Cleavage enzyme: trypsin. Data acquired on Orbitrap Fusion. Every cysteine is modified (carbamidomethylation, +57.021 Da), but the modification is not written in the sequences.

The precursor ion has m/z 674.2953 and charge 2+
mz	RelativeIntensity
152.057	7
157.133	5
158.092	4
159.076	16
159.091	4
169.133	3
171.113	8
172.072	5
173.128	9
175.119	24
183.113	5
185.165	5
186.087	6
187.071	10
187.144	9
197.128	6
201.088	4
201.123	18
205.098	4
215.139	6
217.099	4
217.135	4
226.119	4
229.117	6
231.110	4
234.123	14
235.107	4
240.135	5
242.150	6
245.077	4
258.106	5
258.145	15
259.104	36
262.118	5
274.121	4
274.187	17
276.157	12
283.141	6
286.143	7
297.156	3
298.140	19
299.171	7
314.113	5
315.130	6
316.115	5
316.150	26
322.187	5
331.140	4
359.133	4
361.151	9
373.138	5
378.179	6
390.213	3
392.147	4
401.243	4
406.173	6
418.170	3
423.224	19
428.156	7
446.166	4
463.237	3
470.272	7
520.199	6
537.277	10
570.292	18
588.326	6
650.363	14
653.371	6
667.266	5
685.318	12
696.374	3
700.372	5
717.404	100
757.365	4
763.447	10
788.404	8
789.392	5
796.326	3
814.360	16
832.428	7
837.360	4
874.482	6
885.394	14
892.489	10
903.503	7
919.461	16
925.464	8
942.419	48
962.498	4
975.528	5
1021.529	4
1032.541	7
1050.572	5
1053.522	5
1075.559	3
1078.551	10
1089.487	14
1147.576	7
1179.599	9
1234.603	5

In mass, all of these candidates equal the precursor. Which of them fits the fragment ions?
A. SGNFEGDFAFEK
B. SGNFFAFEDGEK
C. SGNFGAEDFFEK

Option C. b and y ions that find a matching peak: 6 for A, 5 for B and 10 for C.

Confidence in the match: 99%
Marked peaks: a(3) at 231.110 | internal-GAE at 258.106 | y(2)-H2O at 258.145 | b(3) at 259.104 | y(2) at 276.157 | internal-AED at 316.115 | internal-GAED at 373.138 | a(4) at 378.179 | internal-EDF at 392.147 | b(4) at 406.173 | y(3) at 423.224 | b(5)-NH3 at 446.166 | y(4) at 570.292 | y(5) at 685.318 | y(6) at 814.360 | y(7) at 885.394 | y(8) at 942.419 | y(9) at 1089.487
Probably mixed in: DAQLANDRVAAENFQQHAEHYLR/4 at m/z 674.83, with y(1) at 175.119 | b(2) at 187.071 | b(3) at 315.130 | y(4) at 588.326 | y(6) at 788.404 | y(7) at 925.464 | y(8) at 1053.522